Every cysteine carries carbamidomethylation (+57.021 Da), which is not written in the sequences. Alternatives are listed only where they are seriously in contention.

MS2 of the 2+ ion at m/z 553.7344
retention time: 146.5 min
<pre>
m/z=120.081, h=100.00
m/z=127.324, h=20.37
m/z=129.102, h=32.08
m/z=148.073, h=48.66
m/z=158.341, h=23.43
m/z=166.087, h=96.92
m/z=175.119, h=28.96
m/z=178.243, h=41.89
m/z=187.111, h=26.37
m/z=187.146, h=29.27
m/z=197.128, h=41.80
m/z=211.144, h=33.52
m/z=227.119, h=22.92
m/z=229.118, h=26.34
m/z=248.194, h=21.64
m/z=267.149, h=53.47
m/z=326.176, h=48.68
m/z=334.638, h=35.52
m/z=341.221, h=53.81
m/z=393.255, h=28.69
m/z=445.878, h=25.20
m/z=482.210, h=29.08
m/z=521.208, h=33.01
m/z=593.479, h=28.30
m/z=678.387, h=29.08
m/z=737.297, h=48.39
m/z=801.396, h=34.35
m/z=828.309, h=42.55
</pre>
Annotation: 120.081 [Imm-F], 166.087 [y1], 267.149 [a2], 737.297 [y6-H2O], 828.309 [b7]
Best match: FFGSDNCIF
Conf.: fairly confident, 90%
Modifications: only the fixed ones; Theoretical neutral mass: 1105.4539 Da; Mass error: +0.3 ppm; Cleavages seen: 2 of 8; From protein: NADH-ubiquinone oxidoreductase chain 4L (ndfl-4, P24886); Species: Caenorhabditis elegans

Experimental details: The sample material stems from Caenorhabditis elegans. Conditions of this sample: material: whole body; genotype: wild type; treatment: Escherichia coli OP50 (control); time: 12 h post L4 (young adult); medium: peptone-free medium plates. Peptides were generated by digestion with trypsin. Fragment spectra were generated by HCD and measured on Orbitrap Fusion Lumos.